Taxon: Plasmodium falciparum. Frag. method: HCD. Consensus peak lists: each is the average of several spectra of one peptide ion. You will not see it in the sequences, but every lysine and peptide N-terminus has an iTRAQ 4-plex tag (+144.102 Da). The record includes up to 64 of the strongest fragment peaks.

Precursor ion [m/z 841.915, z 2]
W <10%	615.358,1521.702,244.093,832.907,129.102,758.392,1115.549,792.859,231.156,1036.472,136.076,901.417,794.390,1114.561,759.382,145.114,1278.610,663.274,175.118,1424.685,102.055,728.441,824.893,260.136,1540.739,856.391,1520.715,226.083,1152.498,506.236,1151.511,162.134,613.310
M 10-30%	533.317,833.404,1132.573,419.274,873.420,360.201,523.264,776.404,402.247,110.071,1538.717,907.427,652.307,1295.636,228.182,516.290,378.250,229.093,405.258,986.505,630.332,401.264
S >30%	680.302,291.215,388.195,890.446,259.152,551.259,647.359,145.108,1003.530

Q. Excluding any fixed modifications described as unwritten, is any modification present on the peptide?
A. No modification to report.

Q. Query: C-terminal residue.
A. Lysine, K.

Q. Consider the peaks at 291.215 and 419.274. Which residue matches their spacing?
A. The match is glutamine (Q): gap 128.059, residue mass 128.059.

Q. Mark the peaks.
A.
y1: 291.215
y2: 419.274
y3: 533.317
y4: 647.359
y5: 776.404
y6: 890.446
y7: 1003.530
y8: 1132.573
y9: 1295.636
y10: 1424.685
b1: 259.152
b2: 388.195
b3: 551.259
b4: 680.302
b6: 907.427
b7: 1036.472
y2-H2O: 401.264
y2-NH3: 402.247
y3-NH3: 516.290
y4-NH3: 630.332
y5-H2O: 758.392
y5-NH3: 759.382
y6-NH3: 873.420
y7-NH3: 986.505
y8-H2O: 1114.561
y8-NH3: 1115.549
y9-NH3: 1278.610
b4-NH3: 663.274
a1: 231.156
a2: 360.201
a3: 523.264
a4: 652.307
prec-H2O++: 832.907
prec-NH3++: 833.404
int. NE-H2O: 226.083
int. NN: 229.093
int. NE: 244.093
Imm-E: 102.055
Imm-Y: 136.076
intact tag: 145.108

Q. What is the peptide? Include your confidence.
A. NEYEINENNQK
Match probability: 0.99

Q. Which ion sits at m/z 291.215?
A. The ion at m/z 291.215 is y1, corresponding to the last residue (K), charge 1+.